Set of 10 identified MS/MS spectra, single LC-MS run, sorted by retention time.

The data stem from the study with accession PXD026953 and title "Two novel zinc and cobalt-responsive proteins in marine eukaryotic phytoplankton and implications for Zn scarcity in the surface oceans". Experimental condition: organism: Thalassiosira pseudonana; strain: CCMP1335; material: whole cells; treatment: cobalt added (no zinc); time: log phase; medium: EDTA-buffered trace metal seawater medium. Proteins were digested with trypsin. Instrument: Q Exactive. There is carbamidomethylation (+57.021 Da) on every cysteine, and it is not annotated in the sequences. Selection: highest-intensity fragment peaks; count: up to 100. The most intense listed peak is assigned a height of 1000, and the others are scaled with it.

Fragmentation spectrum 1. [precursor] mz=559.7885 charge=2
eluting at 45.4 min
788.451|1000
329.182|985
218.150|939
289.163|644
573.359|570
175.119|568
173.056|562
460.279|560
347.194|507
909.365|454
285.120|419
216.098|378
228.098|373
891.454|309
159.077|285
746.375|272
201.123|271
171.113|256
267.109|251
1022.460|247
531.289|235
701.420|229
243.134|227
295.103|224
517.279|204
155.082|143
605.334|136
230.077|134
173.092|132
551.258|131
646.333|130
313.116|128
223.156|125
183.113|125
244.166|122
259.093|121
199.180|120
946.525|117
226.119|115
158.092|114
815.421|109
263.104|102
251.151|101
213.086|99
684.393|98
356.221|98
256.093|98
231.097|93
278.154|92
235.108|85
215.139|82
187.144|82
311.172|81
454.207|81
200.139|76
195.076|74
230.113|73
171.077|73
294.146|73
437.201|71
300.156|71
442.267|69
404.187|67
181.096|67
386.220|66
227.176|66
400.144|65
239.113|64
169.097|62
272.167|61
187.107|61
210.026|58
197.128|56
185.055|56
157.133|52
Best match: GDGTSQLLEAK (prob. 99%)
Calculated monoisotopic mass: 1117.5615 Da
Cleavages seen: 8 of 10
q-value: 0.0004
From protein: CENP-V/GFA domain-containing protein (THAPSDRAFT_4783, B8C0A2)
Observed mass: 1117.562 Da
Peak annotations:
mz,ion
218.15,y2
347.19,y3
460.28,y4
573.36,y5
701.42,y6
788.45,y7
946.53,y9
173.06,b2
230.08,b3
200.14,y2-H2O
201.12,y2-NH3
329.18,y3-H2O
442.27,y4-H2O
684.39,y6-NH3
386.22,y7-NH3++
313.12,b4-H2O
400.14,b5-H2O
159.08,int(GT)
199.18,int(LL-CO)
215.14,int(LE-CO)
216.10,int(SQ)
227.18,int(LL)
243.13,int(LE)
356.22,int(LLE)

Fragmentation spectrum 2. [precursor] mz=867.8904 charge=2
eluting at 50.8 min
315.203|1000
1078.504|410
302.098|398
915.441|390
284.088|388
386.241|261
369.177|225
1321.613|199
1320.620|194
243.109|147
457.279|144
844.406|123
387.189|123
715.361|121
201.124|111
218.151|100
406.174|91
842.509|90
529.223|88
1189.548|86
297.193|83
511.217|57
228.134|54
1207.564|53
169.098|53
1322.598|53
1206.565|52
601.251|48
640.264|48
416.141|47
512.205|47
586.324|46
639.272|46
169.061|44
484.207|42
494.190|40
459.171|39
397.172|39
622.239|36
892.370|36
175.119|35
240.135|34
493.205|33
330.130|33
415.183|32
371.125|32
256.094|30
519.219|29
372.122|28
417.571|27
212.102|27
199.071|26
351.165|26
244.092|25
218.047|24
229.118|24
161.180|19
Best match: EGDINQYAEEEAAPAK (prob. 99%)
Calculated monoisotopic mass: 1733.7744 Da
Cleavages seen: 12 of 15
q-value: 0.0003
From protein: Urea transporter (THAPSDRAFT_24250, B8C8U3)
Observed mass: 1733.766 Da
Peak annotations:
mz,ion
218.15,y2
315.20,y3
386.24,y4
457.28,y5
586.32,y6
715.36,y7
844.41,y8
915.44,y9
1078.50,y10
1206.57,y11
1320.62,y12
302.10,b3
415.18,b4
529.22,b5
201.12,y2-NH3
297.19,y3-H2O
1189.55,y11-NH3
169.06,b2-H2O
284.09,b3-H2O
397.17,b4-H2O
511.22,b5-H2O
512.21,b5-NH3
639.27,b6-H2O
640.26,b6-NH3
387.19,a4
169.10,int(AP)
228.13,int(IN)
229.12,int(DI)
240.14,int(AAP)
243.11,int(NQ)
330.13,int(AEE)
369.18,int(EAAP)
406.17,int(NQY)
459.17,int(AEEE)
1207.56,y11 M+1
1321.61,y12 M+1

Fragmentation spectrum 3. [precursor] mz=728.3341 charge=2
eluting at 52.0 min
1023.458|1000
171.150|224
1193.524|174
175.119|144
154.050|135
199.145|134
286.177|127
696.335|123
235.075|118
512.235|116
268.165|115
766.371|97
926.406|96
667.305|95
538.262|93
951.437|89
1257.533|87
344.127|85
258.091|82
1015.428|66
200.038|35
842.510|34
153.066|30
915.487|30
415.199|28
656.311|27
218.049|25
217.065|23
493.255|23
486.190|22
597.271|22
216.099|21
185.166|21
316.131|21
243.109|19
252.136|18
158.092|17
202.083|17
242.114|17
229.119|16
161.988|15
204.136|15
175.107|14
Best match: VVSM(ox)PCVEAYER (prob. 99%)
Calculated monoisotopic mass: 1454.6534 Da
Cleavages seen: 8 of 11
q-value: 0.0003
From protein: Transketolase (TKT2, B8BTR4)
Observed mass: 1454.654 Da
Peak annotations:
mz,ion
175.12,y1
538.26,y4
667.31,y5
766.37,y6
926.41,y7
1023.46,y8
512.24,y8++
1257.53,y10
199.15,b2
286.18,b3
158.09,y1-NH3
1193.52,y10-CH4SO
268.17,b3-H2O
415.20,b4-H2O
171.15,a2
696.34,parent-CH4SO++
217.07,int(SM(ox)-H2O)
229.12,int(VE)
235.08,int(SM(ox))
258.09,int(PC)

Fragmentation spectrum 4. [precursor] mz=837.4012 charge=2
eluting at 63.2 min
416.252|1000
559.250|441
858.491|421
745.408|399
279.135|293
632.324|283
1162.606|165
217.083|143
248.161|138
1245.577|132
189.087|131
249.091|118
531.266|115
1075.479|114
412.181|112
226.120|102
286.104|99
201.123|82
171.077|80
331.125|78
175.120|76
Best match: DTSTM(ox)TYIITDPATK (prob. 90%)
Calculated monoisotopic mass: 1672.7866 Da
Cleavages seen: 6 of 14
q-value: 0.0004
From protein: Metallo-beta-lactamase domain-containing protein (THAPSDRAFT_30659, B8CFH4)
Observed mass: 1672.788 Da
Peak annotations:
mz,ion
248.16,y2
416.25,y4
632.32,y6
745.41,y7
858.49,y8
217.08,b2
286.10,b3-H2O
189.09,a2
249.09,int(TM(ox))

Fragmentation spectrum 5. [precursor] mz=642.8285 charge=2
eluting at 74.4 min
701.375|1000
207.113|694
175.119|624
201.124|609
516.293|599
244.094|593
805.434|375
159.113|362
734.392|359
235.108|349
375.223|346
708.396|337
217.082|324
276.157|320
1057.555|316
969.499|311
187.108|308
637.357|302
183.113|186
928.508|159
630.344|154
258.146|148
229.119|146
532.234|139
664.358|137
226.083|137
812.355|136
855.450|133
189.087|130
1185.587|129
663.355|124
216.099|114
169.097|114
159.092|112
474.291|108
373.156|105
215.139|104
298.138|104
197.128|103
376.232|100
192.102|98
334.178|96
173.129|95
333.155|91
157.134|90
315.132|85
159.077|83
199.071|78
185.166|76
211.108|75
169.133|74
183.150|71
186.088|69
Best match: VSENFAYVVEK (prob. 99%)
Calculated monoisotopic mass: 1283.6398 Da
Cleavages seen: 9 of 10
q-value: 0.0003
From protein: Superoxide dismutase (THAPSDRAFT_32874, B8BXP6)
Observed mass: 1283.642 Da
Peak annotations:
mz,ion
276.16,y2
375.22,y3
474.29,y4
637.36,y5
708.40,y6
855.45,y7
969.50,y8
1185.59,y10
187.11,b2
258.15,y2-H2O
169.10,b2-H2O
298.14,b3-H2O
159.11,a2
333.16,int(NFA)
334.18,int(AYV)

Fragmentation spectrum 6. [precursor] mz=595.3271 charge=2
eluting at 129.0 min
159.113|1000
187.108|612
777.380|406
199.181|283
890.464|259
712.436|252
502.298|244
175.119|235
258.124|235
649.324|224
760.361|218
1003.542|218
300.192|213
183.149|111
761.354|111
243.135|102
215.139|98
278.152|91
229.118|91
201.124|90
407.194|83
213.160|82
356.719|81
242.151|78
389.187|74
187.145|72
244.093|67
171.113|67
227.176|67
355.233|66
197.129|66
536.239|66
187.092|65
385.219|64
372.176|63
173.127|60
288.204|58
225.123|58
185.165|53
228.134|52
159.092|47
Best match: SVLIQLEEMK (prob. 99%)
Calculated monoisotopic mass: 1188.6424 Da
Cleavages seen: 7 of 9
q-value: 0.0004
Observed mass: 1188.640 Da
Peak annotations:
mz,ion
278.15,y2
407.19,y3
536.24,y4
649.32,y5
777.38,y6
389.19,y6++
890.46,y7
1003.54,y8
187.11,b2
300.19,b3
760.36,y6-NH3
159.11,a2
185.17,int(VL-CO)
199.18,int(LI-CO)
213.16,int(VL)
215.14,int(LE-CO)
225.12,int(LE-H2O)
227.18,int(LI)
242.15,int(IQ)
243.14,int(LE)
355.23,int(LIQ)
372.18,int(LEE)

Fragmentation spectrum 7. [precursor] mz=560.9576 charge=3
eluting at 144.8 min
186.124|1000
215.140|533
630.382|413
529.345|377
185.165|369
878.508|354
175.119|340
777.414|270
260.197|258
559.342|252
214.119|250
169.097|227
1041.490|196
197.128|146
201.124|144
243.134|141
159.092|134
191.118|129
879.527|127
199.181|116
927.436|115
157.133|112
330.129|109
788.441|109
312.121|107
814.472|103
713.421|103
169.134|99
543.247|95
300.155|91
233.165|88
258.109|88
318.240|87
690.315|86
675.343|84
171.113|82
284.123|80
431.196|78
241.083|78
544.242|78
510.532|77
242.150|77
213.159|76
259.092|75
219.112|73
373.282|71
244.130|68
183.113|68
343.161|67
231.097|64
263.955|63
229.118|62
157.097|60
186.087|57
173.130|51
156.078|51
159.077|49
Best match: NVEEAFLTM(ox)AGELIK (prob. 99%)
Calculated monoisotopic mass: 1679.8440 Da
Cleavages seen: 9 of 14
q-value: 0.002
From protein: Rab-type small G protein (THAPSDRAFT_843, B8CF84)
Observed mass: 1679.851 Da
Peak annotations:
mz,ion
260.20,y2
373.28,y3
559.34,y5
630.38,y6
777.41,y7
214.12,b2
343.16,b3
543.25,b5
690.32,b6
713.42,y7-CH4SO
814.47,y8-CH4SO
186.12,a2
258.11,int(AGE)
300.16,int(GEL)
312.12,int(EEA-H2O)
330.13,int(EEA)

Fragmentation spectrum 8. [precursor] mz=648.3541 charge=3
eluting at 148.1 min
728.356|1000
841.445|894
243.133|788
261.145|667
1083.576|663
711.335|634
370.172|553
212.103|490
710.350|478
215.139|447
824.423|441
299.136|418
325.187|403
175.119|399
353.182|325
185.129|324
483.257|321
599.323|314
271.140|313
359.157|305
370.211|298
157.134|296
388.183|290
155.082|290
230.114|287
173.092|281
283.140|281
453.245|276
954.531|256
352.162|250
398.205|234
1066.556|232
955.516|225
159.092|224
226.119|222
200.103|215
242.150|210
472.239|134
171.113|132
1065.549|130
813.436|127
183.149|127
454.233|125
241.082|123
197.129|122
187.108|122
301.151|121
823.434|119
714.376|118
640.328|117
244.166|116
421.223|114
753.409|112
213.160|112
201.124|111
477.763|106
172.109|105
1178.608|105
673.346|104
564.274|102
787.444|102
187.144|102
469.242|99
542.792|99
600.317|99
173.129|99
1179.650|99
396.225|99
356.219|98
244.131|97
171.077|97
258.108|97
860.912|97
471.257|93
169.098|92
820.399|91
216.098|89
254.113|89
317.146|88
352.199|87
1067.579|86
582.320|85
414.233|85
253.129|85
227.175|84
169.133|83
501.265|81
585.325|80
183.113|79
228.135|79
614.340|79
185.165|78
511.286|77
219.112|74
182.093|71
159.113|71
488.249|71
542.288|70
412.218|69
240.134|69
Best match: QAAVTQEILEIVSGATALE (prob. 90%)
Calculated monoisotopic mass: 1942.0259 Da
Cleavages seen: 10 of 18
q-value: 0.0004
From protein: ATP synthase gamma chain, chloroplastic (THAPSDRAFT_40156, B8C0W4)
Observed mass: 1942.040 Da
Peak annotations:
mz,ion
261.15,y2
200.10,b2
271.14,b3
370.21,b4
471.26,b5
599.32,b6
728.36,b7
841.45,b8
954.53,b9
1083.58,b10
243.13,y2-H2O
182.09,b2-H2O
253.13,b3-H2O
254.11,b3-NH3
352.20,b4-H2O
353.18,b4-NH3
453.25,b5-H2O
454.23,b5-NH3
710.35,b7-H2O
711.34,b7-NH3
823.43,b8-H2O
824.42,b8-NH3
1065.55,b10-H2O
1066.56,b10-NH3
172.11,a2
155.08,int(AT-H2O)
157.13,int(AL-CO)
159.11,int(VS-CO)
169.10,int(VS-H2O)
171.11,int(AV)
173.09,int(AT)
173.13,int(VT-CO)
183.11,int(VT-H2O)
185.13,int(AL)
185.17,int(IV-CO)
187.11,int(VS)
201.12,int(VT)
212.10,int(TQ-H2O)
213.16,int(IV)
216.10,int(SGA)
226.12,int(VSG-H2O)
227.18,int(IL)
230.11,int(TQ)
242.15,int(AAV)
244.13,int(VSG)
258.11,int(QE)
301.15,int(GATA)
317.15,int(SGAT)
356.22,int(EIL)
359.16,int(TQE)
472.24,int(TQEI)

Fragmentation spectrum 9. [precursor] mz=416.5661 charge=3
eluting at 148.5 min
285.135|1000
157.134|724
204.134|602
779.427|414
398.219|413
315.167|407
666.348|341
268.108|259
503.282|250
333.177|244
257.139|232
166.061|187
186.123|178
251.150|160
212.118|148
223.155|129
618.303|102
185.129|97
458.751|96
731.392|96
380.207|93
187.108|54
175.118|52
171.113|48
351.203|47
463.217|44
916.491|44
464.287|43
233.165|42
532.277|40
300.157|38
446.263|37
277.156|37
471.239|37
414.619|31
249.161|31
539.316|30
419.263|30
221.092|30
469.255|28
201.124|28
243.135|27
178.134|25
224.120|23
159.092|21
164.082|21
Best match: ALFHLYGIEGK (prob. 99%)
Calculated monoisotopic mass: 1246.6710 Da
Cleavages seen: 8 of 10
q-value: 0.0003
From protein: 6-phosphofructokinase (PFK1, B8BQP1)
Observed mass: 1246.676 Da
Peak annotations:
mz,ion
204.13,y2
333.18,y3
446.26,y4
503.28,y5
666.35,y6
779.43,y7
916.49,y8
458.75,y8++
532.28,y9++
185.13,b2
469.26,b4
186.12,y2-H2O
187.11,y2-NH3
315.17,y3-H2O
243.14,y5-H2O++
157.13,a2
171.11,int(GI)
221.09,int(YG)
223.16,int(HL-CO)
249.16,int(LY-CO)
251.15,int(HL)
257.14,int(FH-CO)
277.16,int(LY)
285.14,int(FH)
300.16,int(GIE)
398.22,int(LFH)
463.22,int(YGIE)
471.24,int(HLYG)

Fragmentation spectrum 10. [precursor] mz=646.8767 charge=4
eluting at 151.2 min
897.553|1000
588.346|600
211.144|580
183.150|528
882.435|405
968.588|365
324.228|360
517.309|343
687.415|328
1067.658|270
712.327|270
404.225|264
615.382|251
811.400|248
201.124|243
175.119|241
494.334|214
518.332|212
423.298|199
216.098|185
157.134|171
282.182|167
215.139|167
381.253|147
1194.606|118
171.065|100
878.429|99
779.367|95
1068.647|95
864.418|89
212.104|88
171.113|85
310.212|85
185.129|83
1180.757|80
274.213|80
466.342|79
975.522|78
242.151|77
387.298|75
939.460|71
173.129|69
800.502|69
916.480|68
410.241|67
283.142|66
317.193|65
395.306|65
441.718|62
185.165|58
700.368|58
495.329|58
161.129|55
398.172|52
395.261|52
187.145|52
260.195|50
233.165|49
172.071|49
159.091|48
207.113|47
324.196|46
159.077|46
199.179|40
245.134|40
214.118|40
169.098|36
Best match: DPNAGTVGVALGAAPLLVAPLVALSAAR (prob. 99%)
Calculated monoisotopic mass: 2583.4748 Da
Cleavages seen: 14 of 27
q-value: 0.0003
From protein: Uncharacterized protein (THAPSDRAFT_9394, B8CB74)
Observed mass: 2583.478 Da
Peak annotations:
mz,ion
175.12,y1
317.19,y3
404.23,y4
517.31,y5
588.35,y6
687.42,y7
800.50,y8
897.55,y9
968.59,y10
1067.66,y11
712.33,b8
811.40,b9
882.44,b10
1194.61,b14
864.42,b10-H2O
157.13,int(AL-CO)
159.08,int(GT)
169.10,int(AP)
171.11,int(VA)
173.13,int(TV-CO)
183.15,int(PL-CO)
185.13,int(AL)
201.12,int(TV)
211.14,int(PL)
212.10,int(PN)
242.15,int(ALG)
282.18,int(APL)
283.14,int(PNA)
310.21,int(PLV)
324.23,int(PLL)
381.25,int(LVAP)
423.30,int(PLLV)
494.33,int(PLLVA)